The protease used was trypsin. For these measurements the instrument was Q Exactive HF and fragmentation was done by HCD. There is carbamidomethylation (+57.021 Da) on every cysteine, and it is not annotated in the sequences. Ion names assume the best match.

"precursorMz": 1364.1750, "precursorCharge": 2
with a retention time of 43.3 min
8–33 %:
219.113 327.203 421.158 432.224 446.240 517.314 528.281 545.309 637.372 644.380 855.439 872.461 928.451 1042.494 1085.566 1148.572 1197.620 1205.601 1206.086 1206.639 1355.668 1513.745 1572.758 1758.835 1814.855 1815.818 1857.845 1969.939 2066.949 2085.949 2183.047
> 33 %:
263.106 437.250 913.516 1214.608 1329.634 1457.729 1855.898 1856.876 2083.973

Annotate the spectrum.
- y(3)+, 437.250
- y(5)+, 637.372
- y(7)+, 913.516
- y(9)+, 1085.566
- y(10)+, 1214.608
- y(11)+, 1329.634
- y(12)+, 1457.729
- y(13)+, 1572.758
- y(14)+, 1758.835
- y(15)+, 1855.898
- y(15)++, 928.451
- y(16)+, 1969.939
- y(17)+, 2083.973
- y(17)++, 1042.494
- y(18)+, 2183.047
- y(19)++, 1148.572
- y(20)++, 1205.601
- b(2)+, 219.113
- b(4)+, 432.224
- b(5)+, 545.309
- b(6)+, 644.380
- b(8)+, 872.461
- b(13)+, 1513.745
- b(16)+, 1814.855
- y(17)-NH3+, 2066.949
- b(5)-NH3+, 528.281
- b(8)-NH3+, 855.439
- a(5)+, 517.314
- precursor-NH3++, 1355.668
- internal VNL, 327.203

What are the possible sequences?
FAVNLVNNPWDKDEGDYITVYVR
Probability correct: 99%
Alternatives: none close

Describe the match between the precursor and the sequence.
The calculated m/z is 1364.1743, so the error is +0.5 ppm.

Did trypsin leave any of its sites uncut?
1, located after K12.

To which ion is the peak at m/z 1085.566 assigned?
The annotation at m/z 1085.566 is y(9)+, which stands for the last 9 residues (GDYITVYVR), charge 1+.